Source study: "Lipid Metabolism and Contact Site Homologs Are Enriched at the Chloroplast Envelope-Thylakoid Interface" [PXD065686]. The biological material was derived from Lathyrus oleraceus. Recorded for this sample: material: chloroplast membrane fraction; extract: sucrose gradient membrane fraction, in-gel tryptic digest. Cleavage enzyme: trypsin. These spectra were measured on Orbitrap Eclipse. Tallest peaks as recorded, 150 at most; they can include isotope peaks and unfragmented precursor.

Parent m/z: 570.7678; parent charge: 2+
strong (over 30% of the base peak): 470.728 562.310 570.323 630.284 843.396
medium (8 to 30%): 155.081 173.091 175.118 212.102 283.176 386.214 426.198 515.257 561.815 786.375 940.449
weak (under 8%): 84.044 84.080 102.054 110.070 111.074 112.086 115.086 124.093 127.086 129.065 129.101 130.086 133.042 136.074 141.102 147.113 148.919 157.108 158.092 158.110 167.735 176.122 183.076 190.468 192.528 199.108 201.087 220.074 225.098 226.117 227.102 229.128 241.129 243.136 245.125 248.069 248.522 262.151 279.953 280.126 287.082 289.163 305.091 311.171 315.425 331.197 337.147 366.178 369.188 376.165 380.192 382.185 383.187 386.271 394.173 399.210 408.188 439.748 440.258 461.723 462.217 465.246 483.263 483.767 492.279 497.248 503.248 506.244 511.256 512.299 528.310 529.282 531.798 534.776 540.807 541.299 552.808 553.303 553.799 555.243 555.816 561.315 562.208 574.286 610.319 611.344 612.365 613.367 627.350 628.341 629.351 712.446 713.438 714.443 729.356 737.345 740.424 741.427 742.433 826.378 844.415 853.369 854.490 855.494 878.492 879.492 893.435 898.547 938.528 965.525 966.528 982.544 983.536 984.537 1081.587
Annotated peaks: 84.044 immonium E-H2O | 102.054 a1 | 112.086 immonium R-NH3 | 127.086 internal PG-CO | 155.081 internal PG | 157.108 y1-H2O | 158.092 y1-NH3 | 173.091 a2 | 175.118 y1 | 176.122 y1 M+1 | 183.076 b2-H2O | 199.108 internal EP-CO | 201.087 b2 | 212.102 internal PN | 226.117 internal APG | 227.102 internal EP | 280.126 b3-H2O | 289.163 y2 | 311.171 internal PGGV | 337.147 b4-H2O | 369.188 y3-NH3 | 386.214 y3 | 394.173 b5-H2O | 426.198 internal PGGVD | 461.723 y9-H2O++ | 462.217 y9-NH3++ | 470.728 y9++ | 497.248 y4-H2O | 506.244 y10++ | 511.256 b6 | 515.257 y4 | 555.243 internal PGGVDE | 630.284 y5 | 729.356 y6 | 786.375 y7 | 826.378 y8-NH3 | 843.396 y8 | 940.449 y9
Rank 1: EAPGGVDEPNR, probability 99%
Molecular formula: C46H73N15O19; Theoretical neutral mass: 1139.5207 Da; Explained intensity: 62%; From protein: Zeaxanthin epoxidase, chloroplastic (KIW84_042651, A0A9D4XFT2); Protein positions: 312-322; Species: Pisum sativum